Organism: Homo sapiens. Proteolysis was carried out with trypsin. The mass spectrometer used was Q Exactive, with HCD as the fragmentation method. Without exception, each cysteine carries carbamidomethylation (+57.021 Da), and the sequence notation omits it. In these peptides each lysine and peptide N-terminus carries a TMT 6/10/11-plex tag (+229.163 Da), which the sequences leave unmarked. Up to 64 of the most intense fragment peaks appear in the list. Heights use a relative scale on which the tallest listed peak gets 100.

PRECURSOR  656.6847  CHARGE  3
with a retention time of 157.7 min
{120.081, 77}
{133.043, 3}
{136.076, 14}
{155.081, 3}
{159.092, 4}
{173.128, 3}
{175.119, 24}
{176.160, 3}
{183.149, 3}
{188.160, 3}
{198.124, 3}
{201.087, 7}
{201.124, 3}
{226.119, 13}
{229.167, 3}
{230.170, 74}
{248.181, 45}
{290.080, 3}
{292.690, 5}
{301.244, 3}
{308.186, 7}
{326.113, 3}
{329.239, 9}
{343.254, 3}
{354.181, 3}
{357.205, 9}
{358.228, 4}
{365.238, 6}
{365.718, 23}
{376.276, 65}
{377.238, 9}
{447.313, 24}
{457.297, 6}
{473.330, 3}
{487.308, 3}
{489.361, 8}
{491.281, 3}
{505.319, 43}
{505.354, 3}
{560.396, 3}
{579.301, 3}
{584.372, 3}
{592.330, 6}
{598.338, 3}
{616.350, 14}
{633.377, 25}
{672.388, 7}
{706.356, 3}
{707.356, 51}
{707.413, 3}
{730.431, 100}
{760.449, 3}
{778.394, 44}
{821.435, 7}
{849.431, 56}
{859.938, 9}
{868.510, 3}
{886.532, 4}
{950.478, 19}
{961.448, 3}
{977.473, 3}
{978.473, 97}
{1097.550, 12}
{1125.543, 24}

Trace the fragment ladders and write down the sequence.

A neutral mass of 1967.032 Da follows from the precursor at m/z 656.6847 with charge 3+.

We read the y series from the C-terminus, starting from water plus a proton (19.018):
y1 376.276: +357.258 = K(+229.16)
y2 505.319: +129.043 = E
y3 633.377: +128.058 = Q
y4 730.431: +97.054 = P
Going from the last y ion to the whole peptide (MH+): 1237.61 = unidentified residues

b series, N-terminal end first, starting from the mass of a proton (1.007):
b1 377.238: +376.231 = F with the terminal +229.16
b2 491.281: +114.043 = N
b3 592.330: +101.049 = T
b4 707.356: +115.026 = D
b5 778.394: +71.038 = A
b6 849.431: +71.037 = A
b7 978.473: +129.042 = E
b8 1125.543: +147.070 = F

Across the two ladders, b 1125.543 to the complement of y 730.431: 113.07 = L/I

Answer: the peptide is FNTDAAEFIPQEK, with calculated mass 1967.041 Da. The ladders do not distinguish L from I.

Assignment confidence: firm
Fragment assignments: [(120.081, "imm(F)"), (198.124, "int PQ-CO"), (201.087, "int AE"), (226.119, "int PQ"), (230.170, "whole tag"), (308.186, "y3-H2O^2"), (357.205, "y4-NH3^2"), (365.718, "y4^2"), (376.276, "y1"), (377.238, "b1"), (487.308, "y2-H2O"), (491.281, "b2"), (505.319, "y2"), (592.330, "b3"), (616.350, "y3-NH3"), (633.377, "y3"), (707.356, "b4"), (730.431, "y4"), (778.394, "b5"), (821.435, "a6"), (849.431, "b6"), (950.478, "a7"), (961.448, "b7-NH3"), (978.473, "b7"), (1097.550, "a8"), (1125.543, "b8")]